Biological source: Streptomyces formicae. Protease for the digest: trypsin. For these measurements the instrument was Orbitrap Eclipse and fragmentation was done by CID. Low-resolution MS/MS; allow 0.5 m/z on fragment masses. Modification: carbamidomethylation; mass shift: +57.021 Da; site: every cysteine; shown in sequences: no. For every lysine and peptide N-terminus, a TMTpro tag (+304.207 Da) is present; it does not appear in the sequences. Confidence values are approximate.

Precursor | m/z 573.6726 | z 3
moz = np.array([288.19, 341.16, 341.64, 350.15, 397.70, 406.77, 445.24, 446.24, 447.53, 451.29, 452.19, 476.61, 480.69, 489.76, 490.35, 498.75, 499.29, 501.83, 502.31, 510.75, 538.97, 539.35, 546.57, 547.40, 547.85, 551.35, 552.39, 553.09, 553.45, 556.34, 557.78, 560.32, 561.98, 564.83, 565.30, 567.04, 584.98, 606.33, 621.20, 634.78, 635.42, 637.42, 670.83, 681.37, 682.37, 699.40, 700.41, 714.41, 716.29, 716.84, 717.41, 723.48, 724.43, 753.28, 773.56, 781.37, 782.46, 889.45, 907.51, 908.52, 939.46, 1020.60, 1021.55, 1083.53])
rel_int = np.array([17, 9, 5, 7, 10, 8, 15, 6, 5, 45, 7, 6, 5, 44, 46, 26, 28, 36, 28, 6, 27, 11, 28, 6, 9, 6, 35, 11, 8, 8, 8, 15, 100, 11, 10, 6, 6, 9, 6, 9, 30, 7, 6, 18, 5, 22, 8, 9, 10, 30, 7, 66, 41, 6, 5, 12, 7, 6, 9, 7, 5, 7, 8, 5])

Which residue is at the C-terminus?
K, lysine.

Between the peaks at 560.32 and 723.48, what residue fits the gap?
Observed 163.16, residue mass 163.06, matched to tyrosine (Y).

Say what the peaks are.
b(4) (723.48) | y(1) (451.29) | y(6)-H2O²⁺ (489.76) | b(4) isotope (724.43) | b(7)-H2O²⁺ (501.83) | y(2) (552.39) | y(6)²⁺ (498.75) | y(3) (699.40) | y(3)-H2O (681.37) | b(3) (560.32) | b(6)-H2O²⁺ (445.24) | b(6) (907.51) | b(9)²⁺ (634.78) | y(4)²⁺ (406.77) | y(3) isotope (700.41) | b(7) (1020.60) | y(1) isotope (452.19) | b(6) isotope (908.52) | b(7)²⁺ (510.75)

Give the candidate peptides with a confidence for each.
IAAYPSLM(ox)TK
Confidence: near certain
Alternatives: none

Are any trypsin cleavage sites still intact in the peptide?
No missed sites.

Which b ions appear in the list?
b3, b4, b6, b7 and b9.